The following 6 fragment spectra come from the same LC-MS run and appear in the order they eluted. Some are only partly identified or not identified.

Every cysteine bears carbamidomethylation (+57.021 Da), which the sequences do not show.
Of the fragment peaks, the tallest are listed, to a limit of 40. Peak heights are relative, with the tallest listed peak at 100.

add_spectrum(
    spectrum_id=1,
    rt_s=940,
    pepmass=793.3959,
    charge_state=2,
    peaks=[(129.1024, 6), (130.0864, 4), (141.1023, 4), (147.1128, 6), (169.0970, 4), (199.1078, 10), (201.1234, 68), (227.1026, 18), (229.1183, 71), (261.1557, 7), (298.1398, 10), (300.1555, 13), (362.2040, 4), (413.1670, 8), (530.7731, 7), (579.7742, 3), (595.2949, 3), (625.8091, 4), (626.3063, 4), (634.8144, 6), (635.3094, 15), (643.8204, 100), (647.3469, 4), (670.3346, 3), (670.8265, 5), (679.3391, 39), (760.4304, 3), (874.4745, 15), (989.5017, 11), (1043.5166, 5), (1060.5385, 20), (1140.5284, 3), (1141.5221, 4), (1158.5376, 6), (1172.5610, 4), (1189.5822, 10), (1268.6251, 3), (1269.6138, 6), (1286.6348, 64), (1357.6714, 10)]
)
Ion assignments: nothing assigned
Possible identities: unknown

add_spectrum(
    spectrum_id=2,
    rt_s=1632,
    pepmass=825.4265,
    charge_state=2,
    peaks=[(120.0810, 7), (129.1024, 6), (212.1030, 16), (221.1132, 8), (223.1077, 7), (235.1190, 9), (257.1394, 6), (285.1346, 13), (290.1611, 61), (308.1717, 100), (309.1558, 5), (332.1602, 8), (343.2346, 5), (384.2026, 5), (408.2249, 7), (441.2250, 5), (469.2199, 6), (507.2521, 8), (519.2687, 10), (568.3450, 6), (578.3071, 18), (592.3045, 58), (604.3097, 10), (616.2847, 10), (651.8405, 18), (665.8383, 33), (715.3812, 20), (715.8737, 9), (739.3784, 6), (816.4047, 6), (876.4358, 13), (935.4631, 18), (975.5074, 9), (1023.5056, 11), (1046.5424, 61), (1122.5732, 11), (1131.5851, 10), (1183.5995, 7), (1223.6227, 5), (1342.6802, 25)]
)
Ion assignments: nothing assigned
Possible identities: unidentified

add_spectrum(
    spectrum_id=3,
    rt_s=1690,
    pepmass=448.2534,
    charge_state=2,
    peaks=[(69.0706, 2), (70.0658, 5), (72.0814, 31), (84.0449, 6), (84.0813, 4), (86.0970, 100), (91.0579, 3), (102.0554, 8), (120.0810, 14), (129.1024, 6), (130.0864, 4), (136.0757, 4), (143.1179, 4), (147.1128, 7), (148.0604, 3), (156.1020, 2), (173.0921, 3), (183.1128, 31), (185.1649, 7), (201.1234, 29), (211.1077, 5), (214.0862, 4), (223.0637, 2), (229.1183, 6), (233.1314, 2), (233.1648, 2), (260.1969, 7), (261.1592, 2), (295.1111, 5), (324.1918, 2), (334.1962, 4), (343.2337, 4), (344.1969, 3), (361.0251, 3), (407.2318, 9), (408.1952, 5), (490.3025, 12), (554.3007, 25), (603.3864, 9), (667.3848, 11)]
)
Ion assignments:
y1: 147.1128
y2: 260.1969
y3: 407.2318
y4: 554.3007
y5: 667.3848
y5(2+): 334.1962
b2: 229.1183
y1-H2O: 129.1024
y1-NH3: 130.0864
y3-CH4SO: 343.2337
y4-CH4SO: 490.3025
y5-CH4SO: 603.3864
b2-H2O: 211.1077
b3-H2O: 324.1918
a1: 102.0554
a2: 201.1234
internal IF-CO: 233.1648
internal IF: 261.1592
internal FM(+15.99): 295.1111
internal IFM(+15.99): 408.1952
imm(V): 72.0814
imm(E-H2O): 84.0449
imm(K-NH3): 84.0813
imm(L/I): 86.0970
imm(F): 120.0810
Possible identities:
1) EVIFM(+15.99)IK (0.90)
Monoisotopic mass: 894.4885 Da
Share of listed intensity explained: 80%

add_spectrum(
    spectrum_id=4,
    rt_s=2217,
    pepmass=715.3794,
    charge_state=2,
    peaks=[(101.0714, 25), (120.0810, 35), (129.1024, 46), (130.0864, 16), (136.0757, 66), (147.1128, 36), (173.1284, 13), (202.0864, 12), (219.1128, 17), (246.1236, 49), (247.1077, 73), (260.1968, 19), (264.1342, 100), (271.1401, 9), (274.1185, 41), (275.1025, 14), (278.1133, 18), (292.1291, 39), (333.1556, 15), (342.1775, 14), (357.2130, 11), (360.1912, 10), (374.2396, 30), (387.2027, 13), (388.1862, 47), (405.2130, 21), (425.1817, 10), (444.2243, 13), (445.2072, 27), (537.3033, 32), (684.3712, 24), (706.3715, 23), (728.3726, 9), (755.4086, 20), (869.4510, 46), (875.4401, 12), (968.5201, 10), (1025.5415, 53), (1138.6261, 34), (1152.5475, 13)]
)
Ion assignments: nothing assigned
Possible identities: none found

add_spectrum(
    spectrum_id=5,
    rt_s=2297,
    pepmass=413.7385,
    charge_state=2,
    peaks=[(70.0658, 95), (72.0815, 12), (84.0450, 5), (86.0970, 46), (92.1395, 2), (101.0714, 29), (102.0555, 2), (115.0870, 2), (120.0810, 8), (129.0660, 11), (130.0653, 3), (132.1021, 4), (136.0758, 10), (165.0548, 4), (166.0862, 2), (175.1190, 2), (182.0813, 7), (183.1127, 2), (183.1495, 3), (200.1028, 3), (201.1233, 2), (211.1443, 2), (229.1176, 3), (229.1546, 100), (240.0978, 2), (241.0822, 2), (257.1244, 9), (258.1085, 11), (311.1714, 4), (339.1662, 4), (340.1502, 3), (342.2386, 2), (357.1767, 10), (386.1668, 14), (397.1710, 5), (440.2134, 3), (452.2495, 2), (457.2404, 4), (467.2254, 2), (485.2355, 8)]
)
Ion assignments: nothing assigned
Possible identities: no reliable match

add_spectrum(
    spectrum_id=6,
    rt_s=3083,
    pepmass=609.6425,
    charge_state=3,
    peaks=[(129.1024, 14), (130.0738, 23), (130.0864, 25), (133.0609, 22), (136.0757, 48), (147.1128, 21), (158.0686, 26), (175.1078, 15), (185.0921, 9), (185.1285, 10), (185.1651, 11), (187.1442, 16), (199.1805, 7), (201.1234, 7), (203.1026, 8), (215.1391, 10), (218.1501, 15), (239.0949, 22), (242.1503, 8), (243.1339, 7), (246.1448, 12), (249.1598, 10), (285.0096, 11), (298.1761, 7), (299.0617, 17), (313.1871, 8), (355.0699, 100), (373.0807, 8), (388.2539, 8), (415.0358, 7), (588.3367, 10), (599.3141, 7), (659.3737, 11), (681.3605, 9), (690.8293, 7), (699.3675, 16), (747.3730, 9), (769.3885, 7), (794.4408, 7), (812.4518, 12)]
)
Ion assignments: nothing assigned
Possible identities: no peptide assigned

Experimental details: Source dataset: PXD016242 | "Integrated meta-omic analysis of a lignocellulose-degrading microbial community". Sample conditions: organism: SEM1b microbial consortium (Ruminiclostridium thermocellum, Coprothermobacter proteolyticus, Methanothermobacter thermautotrophicus and others); material: cells from culture; medium: spruce cellulose medium; time: 38 h. Digested with trypsin. Spectra were acquired by HCD fragmentation; the instrument was Q Exactive.